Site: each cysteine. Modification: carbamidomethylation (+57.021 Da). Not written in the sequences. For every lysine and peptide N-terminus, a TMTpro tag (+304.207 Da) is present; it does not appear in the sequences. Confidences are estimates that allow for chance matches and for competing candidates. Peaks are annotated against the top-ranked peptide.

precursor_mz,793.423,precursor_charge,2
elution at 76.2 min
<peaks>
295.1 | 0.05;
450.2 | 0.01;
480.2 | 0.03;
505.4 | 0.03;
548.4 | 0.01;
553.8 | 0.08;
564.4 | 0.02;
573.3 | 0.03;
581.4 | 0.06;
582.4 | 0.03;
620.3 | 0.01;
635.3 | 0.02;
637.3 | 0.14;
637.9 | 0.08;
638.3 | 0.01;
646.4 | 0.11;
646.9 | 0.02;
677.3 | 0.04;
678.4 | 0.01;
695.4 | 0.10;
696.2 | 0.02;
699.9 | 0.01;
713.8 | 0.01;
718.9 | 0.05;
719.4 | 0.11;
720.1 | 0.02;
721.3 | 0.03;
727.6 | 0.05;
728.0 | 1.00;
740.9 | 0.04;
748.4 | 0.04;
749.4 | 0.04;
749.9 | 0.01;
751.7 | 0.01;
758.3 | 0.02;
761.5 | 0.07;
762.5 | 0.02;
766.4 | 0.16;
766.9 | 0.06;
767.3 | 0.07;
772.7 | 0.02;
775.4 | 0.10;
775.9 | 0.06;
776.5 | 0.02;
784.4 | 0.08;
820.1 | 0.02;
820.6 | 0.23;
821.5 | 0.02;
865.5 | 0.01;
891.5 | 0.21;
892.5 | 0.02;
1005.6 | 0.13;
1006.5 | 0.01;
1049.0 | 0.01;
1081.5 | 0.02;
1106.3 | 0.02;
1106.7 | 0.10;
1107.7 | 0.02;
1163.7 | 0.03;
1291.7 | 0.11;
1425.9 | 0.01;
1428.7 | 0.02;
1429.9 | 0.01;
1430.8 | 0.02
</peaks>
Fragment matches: 295.1 is y2 +YL, 480.2 is y4 +GQ, 581.4 is y5 +T, 695.4 is y6 +N, 766.4 is y7 +A, 505.4 is b2 +SI, 721.3 is b4 +DT, 820.6 is b5 +V, 891.5 is b6 +A, 1005.6 is b7 +N, 1106.7 is b8 +T, 1163.7 is b9 +G, 1291.7 is b10 +Q, 677.3 is y6-H2O, 748.4 is y7-H2O, 749.4 is y7-NH3, 784.4 is precursor-H2O++, 696.2 is y6 isotope, 821.5 is b5 isotope, 892.5 is b6 isotope, 1006.5 is b7 isotope, 1107.7 is b8 isotope
Proposed peptide: SIDTVANTGQYL
Assignment confidence: firm, 99%
PTMs: only the fixed ones; Elemental formula: C63[13C]7H113N15[15N]2O24; Calculated mass: 1584.8320 Da; Matched intensity: 38%; Protein match: AAA ATPase forming ring-shaped complexes (arc, A0A291Q4L0); Position in protein: 577-588; Observed mass: 1584.831 Da; Order not shown by the fragments: S1-I2, D3-T4, Y11-L12

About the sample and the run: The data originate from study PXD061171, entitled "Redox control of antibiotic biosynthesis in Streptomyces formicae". Sample source (organism): Streptomyces formicae. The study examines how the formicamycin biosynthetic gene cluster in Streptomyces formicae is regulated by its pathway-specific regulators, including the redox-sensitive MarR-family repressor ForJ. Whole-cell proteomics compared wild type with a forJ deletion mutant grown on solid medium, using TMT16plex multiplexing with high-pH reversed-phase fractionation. Digestion: trypsin. Precursors were fragmented using CID; instrument: Orbitrap Eclipse. Fragment m/z values are accurate only to about 0.5.